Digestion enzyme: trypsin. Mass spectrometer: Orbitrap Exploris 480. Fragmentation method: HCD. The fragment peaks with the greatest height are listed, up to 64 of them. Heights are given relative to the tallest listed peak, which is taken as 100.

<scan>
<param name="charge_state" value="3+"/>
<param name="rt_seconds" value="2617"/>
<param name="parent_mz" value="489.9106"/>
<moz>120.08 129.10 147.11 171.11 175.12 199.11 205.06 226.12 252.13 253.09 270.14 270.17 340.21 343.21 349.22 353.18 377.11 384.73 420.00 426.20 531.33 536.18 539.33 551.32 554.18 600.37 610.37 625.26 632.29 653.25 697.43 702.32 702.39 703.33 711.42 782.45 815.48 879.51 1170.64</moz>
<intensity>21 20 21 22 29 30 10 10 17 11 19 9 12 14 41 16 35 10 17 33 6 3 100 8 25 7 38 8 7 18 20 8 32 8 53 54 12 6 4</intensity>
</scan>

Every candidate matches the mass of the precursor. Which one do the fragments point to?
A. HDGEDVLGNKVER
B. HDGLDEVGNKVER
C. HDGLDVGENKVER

Answer: A

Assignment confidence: 0.99
Peak annotations: y(1) at 175.12, y(4) at 531.33, y(6) at 702.39, y(7) at 815.48, b(2) at 253.09, b(5) at 554.18, b(6) at 653.25, b(5)-H2O at 536.18, a(6) at 625.26